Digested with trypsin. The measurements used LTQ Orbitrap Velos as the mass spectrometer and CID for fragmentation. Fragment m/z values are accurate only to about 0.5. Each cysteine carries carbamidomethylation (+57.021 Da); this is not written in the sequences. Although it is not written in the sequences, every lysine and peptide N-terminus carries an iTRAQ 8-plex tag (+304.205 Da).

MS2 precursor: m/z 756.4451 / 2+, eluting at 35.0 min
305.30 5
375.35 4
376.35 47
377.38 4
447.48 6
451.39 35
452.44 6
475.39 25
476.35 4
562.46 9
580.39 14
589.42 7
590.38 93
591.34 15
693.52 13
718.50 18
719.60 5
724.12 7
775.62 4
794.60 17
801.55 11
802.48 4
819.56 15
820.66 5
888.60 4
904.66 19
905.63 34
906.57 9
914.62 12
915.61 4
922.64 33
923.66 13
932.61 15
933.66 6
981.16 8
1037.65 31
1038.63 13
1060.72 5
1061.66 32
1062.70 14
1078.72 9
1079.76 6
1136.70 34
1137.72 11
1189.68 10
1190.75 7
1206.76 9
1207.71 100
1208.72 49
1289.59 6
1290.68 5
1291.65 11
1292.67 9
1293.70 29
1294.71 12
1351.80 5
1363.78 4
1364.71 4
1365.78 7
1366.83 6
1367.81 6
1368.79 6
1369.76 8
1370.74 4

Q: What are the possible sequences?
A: AVDQTIEK
P(correct): 99%

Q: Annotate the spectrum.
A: b1 376.35, b1+i 377.38, a2 447.48, y1 451.39, y1+i 452.44, b2 475.39, b2+i 476.35, a3 or y2-H2O 562.46, y2 580.39, b3 590.38, b3+i 591.34, y3 693.52, b4 718.50, b4+i 719.60, y4 794.60, b5-H2O 801.55, b5 819.56, b5+i 820.66, y5-H2O or a6 904.66, y5-NH3 905.63, y5-NH3+i 906.57, b6-H2O 914.62, y5 922.64, y5+i 923.66, b6 932.61, b6+i 933.66, y6 1037.65, y6+i 1038.63, b7 1061.66, b7+i 1062.70, y7 1136.70, y7+i 1137.72

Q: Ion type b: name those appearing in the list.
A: b1, b2, b3, b4, b5, b6 and b7.

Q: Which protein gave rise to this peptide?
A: Lysosome membrane protein 2 (Scarb2, P27615, Rattus norvegicus), residues 32 to 39.

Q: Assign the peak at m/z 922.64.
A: Peak m/z 922.64 -> y5: the last 5 residues (QTIEK), charge 1+.